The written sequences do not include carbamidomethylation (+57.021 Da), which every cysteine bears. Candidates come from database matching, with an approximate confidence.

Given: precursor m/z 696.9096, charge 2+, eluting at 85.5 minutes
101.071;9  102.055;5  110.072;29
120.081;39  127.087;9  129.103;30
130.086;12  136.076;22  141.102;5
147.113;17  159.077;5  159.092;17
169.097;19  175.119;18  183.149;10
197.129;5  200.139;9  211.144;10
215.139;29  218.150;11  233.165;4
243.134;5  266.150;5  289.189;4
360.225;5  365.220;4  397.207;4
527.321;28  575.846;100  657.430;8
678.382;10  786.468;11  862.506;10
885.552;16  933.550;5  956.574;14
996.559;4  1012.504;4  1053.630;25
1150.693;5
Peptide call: ELPPAVEALLAAAK, secure, 99%
Modifications: none | Explained intensity: 68% | Protein: Major vault protein (DPMN_006608, A0A9D4MVN2) | Organism: Dreissena polymorpha | Measured neutral mass: 1391.805 Da
Ion assignments: 102.055 = a1, 129.103 = y1-H2O, 130.086 = y1-NH3, 141.102 = PA-CO internal, 147.113 = y1, 169.097 = PA internal, 183.149 = LP-CO internal, 200.139 = y2-H2O, 211.144 = LP internal, 215.139 = a2, 218.150 = y2, 243.134 = b2, 266.150 = PPA internal, 289.189 = y3, 360.225 = y4, 365.220 = PPAV internal, 397.207 = PAVE internal, 527.321 = y11²⁺, 575.846 = y12²⁺, 657.430 = y7, 786.468 = y8, 885.552 = y9, 956.574 = y10, 1053.630 = y11, 1150.693 = y12

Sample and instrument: The origin of the sample is Dreissena polymorpha. Digestion protease: trypsin. The mass spectrometer used for acquisition was Q Exactive HF.